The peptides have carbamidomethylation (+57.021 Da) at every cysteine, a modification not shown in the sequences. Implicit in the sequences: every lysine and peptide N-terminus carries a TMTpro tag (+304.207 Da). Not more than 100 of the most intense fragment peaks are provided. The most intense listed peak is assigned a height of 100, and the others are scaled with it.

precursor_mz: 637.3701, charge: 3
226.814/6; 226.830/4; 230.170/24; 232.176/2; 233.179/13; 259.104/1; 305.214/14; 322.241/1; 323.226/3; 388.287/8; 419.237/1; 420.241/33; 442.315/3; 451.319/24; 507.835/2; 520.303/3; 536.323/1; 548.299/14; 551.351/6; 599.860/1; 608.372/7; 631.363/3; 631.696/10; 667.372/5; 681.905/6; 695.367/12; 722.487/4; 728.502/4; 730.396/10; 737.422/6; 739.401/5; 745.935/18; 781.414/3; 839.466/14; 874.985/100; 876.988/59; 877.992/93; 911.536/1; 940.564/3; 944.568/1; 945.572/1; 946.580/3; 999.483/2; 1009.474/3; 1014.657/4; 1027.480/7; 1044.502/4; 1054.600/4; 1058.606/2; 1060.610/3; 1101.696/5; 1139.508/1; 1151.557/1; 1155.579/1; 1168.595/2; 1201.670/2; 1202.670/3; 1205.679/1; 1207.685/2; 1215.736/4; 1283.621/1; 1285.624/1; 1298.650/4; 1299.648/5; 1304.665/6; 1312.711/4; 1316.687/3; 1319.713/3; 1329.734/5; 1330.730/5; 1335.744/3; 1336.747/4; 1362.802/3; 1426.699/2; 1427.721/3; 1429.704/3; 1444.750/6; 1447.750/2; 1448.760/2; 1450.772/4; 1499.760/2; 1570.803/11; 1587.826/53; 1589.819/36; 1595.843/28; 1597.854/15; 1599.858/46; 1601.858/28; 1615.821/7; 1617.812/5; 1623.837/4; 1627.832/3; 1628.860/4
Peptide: DQFNSMKK
Estimated confidence: 0.99
PTMs: only the fixed ones
Molecular formula: C66[13C]21H143N15[15N]6O23S
Monoisotopic mass: 1909.0913 Da
Precursor mass error: -1.5 ppm
Intensity explained: 23%
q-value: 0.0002
Ion assignments: 305.214: whole tag, 420.241: b1, 442.315: y2^2, 451.319: y1, 507.835: y3^2, 520.303: a2, 548.299: b2, 551.351: y4^2, 599.860: y5-17^2, 608.372: y5^2, 631.363: precursor-18^3, 631.696: precursor-17^3, 667.372: a3, 681.905: y6^2, 695.367: b3, 730.396: b7^2, 737.422: y7-17^2, 745.935: y7^2, 999.483: a6, 1009.474: b6-18, 1014.657: y3, 1027.480: b6, 1101.696: y4, 1215.736: y5, 1362.802: y6

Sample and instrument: Proteins were proteolysed with trypsin. The mass spectrometer used for acquisition was Orbitrap Fusion Lumos.